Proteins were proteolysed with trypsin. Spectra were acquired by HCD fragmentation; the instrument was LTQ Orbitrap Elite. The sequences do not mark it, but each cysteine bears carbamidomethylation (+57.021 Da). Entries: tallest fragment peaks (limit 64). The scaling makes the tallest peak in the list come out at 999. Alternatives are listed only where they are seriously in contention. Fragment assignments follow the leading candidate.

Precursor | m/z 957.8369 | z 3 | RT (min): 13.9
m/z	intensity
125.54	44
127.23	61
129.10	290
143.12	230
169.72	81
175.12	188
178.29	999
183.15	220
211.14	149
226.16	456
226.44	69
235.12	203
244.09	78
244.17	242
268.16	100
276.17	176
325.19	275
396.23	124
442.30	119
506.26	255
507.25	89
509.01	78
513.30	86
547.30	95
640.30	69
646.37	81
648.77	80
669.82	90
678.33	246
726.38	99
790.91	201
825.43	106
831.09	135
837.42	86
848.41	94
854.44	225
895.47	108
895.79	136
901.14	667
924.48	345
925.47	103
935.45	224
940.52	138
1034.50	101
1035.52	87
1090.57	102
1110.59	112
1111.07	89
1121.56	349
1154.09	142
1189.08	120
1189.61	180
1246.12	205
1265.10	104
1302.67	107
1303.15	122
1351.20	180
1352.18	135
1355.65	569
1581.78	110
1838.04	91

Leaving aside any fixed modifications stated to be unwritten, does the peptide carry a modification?
Nope.

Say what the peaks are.
y1 +R 175.12
y2 +T 276.17
y4 +TE 506.26
y7 +LND 848.41
y8 +S 935.45
y9 +V 1034.50
y10 +S 1121.56
y12 +PH 1355.65
y12^2 678.33
y14^2 +PK 790.91
y17^2 +GPL 924.48
y23^2 1246.12
y24^2 +L 1302.67
y25^2 +P 1351.20
y25^3 901.14
b3 +AVP 268.16
y12-NH3^2 669.82
a2 143.12
int PLN 325.19
int PLNA 396.23
int PKPHS 547.30
int PKPHSV 646.37

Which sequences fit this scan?
AVPLNASKQDGPLPKPHSVSLNDTETR
Probability correct: 0.99